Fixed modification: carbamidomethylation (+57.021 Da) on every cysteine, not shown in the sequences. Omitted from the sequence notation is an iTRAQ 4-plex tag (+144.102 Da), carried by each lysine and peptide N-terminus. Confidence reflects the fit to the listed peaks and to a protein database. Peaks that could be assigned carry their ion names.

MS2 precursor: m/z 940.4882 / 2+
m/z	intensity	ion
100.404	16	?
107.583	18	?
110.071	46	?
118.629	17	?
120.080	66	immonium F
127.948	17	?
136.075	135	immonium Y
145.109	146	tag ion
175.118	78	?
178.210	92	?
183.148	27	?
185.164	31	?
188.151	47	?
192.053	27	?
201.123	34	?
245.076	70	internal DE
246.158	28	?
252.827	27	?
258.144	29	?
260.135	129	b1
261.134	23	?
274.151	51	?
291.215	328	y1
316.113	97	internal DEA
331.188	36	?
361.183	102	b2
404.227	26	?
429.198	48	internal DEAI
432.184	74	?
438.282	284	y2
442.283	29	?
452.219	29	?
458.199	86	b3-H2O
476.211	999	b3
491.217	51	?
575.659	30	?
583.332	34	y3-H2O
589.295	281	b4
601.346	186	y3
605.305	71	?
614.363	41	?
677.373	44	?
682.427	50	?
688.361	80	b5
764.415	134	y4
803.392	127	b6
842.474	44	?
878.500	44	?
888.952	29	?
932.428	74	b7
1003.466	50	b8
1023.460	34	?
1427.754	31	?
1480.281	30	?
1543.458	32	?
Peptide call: DTDIVDEAIYYFK - 90%
Elemental formula: C82[13C]6H130N16[15N]2O27
Theoretical neutral mass: 1878.9495 Da
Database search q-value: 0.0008
Species: Mus musculus
Neutral mass: 1878.962 Da
Order not fixed by the main ion series: none

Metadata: This one is from Mus musculus. Conditions of this sample: material: sperm; itraq mix: Cmtm4 knockout and wild type. The digest was prepared with trypsin. Data were collected on Q Exactive.